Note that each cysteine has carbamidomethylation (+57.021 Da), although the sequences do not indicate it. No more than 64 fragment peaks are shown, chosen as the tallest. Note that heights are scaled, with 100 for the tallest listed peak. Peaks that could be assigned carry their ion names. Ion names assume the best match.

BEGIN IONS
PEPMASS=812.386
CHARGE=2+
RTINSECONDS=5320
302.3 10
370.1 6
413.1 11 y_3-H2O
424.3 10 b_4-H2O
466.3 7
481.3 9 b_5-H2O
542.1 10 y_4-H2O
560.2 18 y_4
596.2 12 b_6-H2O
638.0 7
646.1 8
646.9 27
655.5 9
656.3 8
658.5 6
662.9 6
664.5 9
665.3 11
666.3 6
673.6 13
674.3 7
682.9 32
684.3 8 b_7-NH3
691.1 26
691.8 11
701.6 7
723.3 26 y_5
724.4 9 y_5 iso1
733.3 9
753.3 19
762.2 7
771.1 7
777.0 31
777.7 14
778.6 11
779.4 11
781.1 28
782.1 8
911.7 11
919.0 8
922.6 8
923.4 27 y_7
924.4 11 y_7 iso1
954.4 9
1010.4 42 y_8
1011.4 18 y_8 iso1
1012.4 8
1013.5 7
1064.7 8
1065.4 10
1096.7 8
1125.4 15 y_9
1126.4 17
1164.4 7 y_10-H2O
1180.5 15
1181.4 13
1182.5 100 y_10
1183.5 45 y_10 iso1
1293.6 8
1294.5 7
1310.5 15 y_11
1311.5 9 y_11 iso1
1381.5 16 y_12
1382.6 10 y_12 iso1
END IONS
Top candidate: EIAQGDSISYEEFK[+8.0142], high, 99%
Mods: a heavy SILAC label on K14 | Calculated monoisotopic mass: 1622.7555 Da | Explained intensity: 46% | Bond coverage: 8 of 13 | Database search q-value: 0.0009 | From protein: Lysophosphatidylcholine acyltransferase 2 (LPCAT2, Q7L5N7) | Location: 474-487 | Precursor neutral mass: 1622.757 Da | Order taken from the database: E1-I2, I8-S9, E11-K14

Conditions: The sample was taken from Homo sapiens. Sample details: strain: RPE-1; material: cell lysate; extract: GFP nanotrap immunoprecipitation; silac channels: GFP (light), GFP-SNX3 (medium), GFP-SNX12 (heavy). The proteins were cleaved with trypsin. Instrument used: LTQ Orbitrap Velos. Fragmentation used: CID. The fragment scans are low resolution (about ±0.5 m/z).